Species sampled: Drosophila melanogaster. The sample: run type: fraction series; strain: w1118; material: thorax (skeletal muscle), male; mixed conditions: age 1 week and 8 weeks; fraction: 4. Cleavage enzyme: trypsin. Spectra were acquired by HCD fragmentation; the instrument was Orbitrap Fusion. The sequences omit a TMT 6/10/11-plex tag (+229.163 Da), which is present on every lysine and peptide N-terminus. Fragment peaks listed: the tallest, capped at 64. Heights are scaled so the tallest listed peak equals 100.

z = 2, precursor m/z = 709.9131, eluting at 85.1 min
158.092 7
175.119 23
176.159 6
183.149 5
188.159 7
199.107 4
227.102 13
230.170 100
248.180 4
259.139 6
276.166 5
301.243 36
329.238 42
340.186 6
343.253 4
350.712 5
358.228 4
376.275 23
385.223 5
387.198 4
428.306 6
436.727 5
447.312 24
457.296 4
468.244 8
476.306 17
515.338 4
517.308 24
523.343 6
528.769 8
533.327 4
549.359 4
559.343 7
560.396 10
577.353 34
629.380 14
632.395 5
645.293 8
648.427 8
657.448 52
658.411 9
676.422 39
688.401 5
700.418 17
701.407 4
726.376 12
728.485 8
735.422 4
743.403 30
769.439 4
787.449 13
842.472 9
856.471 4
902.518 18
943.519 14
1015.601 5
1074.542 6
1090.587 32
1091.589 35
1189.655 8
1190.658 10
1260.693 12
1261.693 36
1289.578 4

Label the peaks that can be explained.
- y1+, 175.119
- y2+, 276.166
- y4+, 517.308
- y6+, 743.403
- y7+, 842.472
- y8+, 943.519
- y9+, 1090.587
- b1+, 329.238
- b2+, 476.306
- b3+, 577.353
- b4+, 676.422
- b6+, 902.518
- b7+, 1015.601
- y1-NH3+, 158.092
- y2-NH3+, 259.139
- y3-NH3+, 387.198
- y6-NH3+, 726.376
- b3-H2O+, 559.343
- b4-H2O+, 658.411
- a1+, 301.243
- a3+, 549.359
- a4+, 648.427
- int. PE-CO, 199.107
- int. PE, 227.102
- int. PEL, 340.186
- int. PELQ, 468.244
- whole tag, 230.170
- y9+ iso1, 1091.589

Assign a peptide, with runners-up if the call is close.
VFTVPELQTR
ID confidence: near certain, 99%